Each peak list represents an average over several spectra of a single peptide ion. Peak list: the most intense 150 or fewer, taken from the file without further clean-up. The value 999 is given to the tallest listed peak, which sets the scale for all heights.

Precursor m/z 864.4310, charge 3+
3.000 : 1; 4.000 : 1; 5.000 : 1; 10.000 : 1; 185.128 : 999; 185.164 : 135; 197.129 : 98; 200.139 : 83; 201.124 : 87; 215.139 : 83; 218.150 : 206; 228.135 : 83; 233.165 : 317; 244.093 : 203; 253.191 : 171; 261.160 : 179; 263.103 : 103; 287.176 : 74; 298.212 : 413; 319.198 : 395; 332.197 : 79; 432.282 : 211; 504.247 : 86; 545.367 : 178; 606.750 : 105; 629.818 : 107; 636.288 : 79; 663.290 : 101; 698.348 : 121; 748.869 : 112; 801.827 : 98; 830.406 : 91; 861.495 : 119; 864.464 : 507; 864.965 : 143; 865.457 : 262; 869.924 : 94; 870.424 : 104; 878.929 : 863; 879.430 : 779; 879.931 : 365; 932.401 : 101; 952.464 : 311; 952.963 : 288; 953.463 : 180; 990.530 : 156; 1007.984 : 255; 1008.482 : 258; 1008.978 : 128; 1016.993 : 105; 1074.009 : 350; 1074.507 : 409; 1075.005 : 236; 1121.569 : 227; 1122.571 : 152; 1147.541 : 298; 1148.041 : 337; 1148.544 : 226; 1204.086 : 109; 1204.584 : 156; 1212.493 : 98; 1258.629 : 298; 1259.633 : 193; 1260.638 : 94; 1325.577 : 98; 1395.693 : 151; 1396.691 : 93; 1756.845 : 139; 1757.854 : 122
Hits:
#1 LALFDQFPYTHHMEC[+57.0215]GVLLTAK - 99%
Modified residues: carbamidomethylation on C15 | Monoisotopic mass: 2590.2712 Da | Bonds covered: 16 of 21 | Organism: Escherichia coli
Peak labels:
m/z 218.150: y2
m/z 319.198: y3
m/z 432.282: y4
m/z 545.367: y5
m/z 861.495: y8
m/z 990.530: y9
m/z 1121.569: y10
m/z 1258.629: y11
m/z 629.818: y11++
m/z 1395.693: y12
m/z 698.348: y12++
m/z 748.869: y13++
m/z 830.406: y14++
m/z 1756.845: y15
m/z 878.929: y15++
m/z 952.464: y16++
m/z 1074.009: y18++
m/z 1147.541: y19++
m/z 1204.086: y20++
m/z 185.128: b2
m/z 298.212: b3
m/z 200.139: y2-H2O
m/z 201.124: y2-NH3
m/z 869.924: y15-H2O++
m/z 1007.984: y17-NH3++
m/z 197.129: internal-LT-H2O
m/z 215.139: internal-LT
m/z 233.165: internal-LF-CO
m/z 244.093: internal-DQ
m/z 261.160: internal-LF
m/z 263.103: internal-FD
m/z 332.197: internal-ALF
m/z 504.247: internal-LFDQ
m/z 636.288: internal-PYTHH
m/z 870.424: y15-H2O++ M+1
m/z 879.430: y15++ M+1
m/z 879.931: y15++ M+2
m/z 952.963: y16++ M+1
m/z 953.463: y16++ M+2
m/z 1008.482: y17-NH3++ M+1
m/z 1008.978: y17-NH3++ M+2
m/z 1074.507: y18++ M+1
m/z 1075.005: y18++ M+2
m/z 1122.571: y10 M+1
m/z 1148.041: y19++ M+1
m/z 1148.544: y19++ M+2
m/z 1204.584: y20++ M+1
m/z 1259.633: y11 M+1
m/z 1260.638: y11 M+2
m/z 1396.691: y12 M+1
m/z 1757.854: y15 M+1

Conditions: Organism(s): Escherichia coli. Which fragmentation method? HCD.